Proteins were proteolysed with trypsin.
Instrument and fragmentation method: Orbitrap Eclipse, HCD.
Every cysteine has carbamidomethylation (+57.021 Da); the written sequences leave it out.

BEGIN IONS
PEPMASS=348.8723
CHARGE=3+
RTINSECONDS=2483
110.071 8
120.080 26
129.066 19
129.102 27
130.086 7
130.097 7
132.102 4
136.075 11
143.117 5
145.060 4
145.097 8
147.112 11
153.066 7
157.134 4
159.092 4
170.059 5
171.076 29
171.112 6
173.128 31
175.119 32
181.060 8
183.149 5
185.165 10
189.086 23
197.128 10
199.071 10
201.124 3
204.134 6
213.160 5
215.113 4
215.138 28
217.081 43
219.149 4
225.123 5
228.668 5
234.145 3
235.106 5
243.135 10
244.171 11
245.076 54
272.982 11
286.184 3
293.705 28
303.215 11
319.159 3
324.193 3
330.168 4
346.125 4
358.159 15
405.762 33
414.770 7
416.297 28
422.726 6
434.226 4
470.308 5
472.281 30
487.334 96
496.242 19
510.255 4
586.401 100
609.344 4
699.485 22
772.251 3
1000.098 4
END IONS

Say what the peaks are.
175.119 = y1 +R, 303.215 = y2 +K, 416.297 = y3 +L, 487.334 = y4 +A, 244.171 = y4++, 586.401 = y5 +V, 293.705 = y5++, 699.485 = y6 +I, 414.770 = y7++ +E, 472.281 = y8++ +D, 217.081 = b2 +TD, 346.125 = b3 +E, 286.184 = y2-NH3, 470.308 = y4-NH3, 405.762 = y7-H2O++, 199.071 = b2-H2O, 189.086 = a2, 143.117 = internal VA-CO, 171.112 = internal VA, 185.165 = internal IV-CO, 213.160 = internal IV, 215.138 = internal EI-CO, 225.123 = internal EI-H2O, 243.135 = internal EI, 245.076 = internal DE, 358.159 = internal DEI

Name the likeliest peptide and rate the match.
#1 TDEIVALKR	confident, 99%

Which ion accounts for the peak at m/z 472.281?
The peak at m/z 472.281 comes from y8++, that is, the last 8 residues (DEIVALKR), charge 2+.

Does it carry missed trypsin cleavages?
1 missed, following K8.

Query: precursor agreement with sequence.
The error is -2.3 ppm relative to the theoretical m/z of 348.8731.

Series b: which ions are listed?
b2 and b3.